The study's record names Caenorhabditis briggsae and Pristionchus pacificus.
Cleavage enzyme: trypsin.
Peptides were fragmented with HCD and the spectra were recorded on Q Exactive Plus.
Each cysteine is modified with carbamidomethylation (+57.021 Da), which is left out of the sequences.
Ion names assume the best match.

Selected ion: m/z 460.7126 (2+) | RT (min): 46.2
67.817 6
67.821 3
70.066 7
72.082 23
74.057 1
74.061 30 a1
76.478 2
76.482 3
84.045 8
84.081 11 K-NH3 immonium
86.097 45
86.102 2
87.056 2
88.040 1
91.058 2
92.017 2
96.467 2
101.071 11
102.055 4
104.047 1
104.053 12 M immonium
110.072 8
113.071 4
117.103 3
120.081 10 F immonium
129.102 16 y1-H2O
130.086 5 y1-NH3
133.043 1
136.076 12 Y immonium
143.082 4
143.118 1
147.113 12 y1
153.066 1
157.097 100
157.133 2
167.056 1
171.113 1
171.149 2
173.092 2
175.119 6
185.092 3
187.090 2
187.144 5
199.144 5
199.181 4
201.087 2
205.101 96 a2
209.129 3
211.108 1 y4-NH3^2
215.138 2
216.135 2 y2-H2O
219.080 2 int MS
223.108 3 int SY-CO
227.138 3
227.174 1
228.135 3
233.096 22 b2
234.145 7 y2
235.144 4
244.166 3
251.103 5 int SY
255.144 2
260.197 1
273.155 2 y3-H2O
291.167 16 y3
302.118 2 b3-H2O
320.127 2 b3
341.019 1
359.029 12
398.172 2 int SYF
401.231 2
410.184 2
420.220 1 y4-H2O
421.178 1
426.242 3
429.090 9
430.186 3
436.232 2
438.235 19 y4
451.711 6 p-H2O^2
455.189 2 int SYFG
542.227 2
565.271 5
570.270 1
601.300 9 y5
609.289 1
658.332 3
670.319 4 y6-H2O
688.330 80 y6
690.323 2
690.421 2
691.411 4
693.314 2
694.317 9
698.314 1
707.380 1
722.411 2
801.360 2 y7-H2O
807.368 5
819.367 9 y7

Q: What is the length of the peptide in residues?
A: Its length is 8 residues.

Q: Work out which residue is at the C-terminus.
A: That is lysine (K).

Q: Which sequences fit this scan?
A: TMSYFGSK - secure, 99%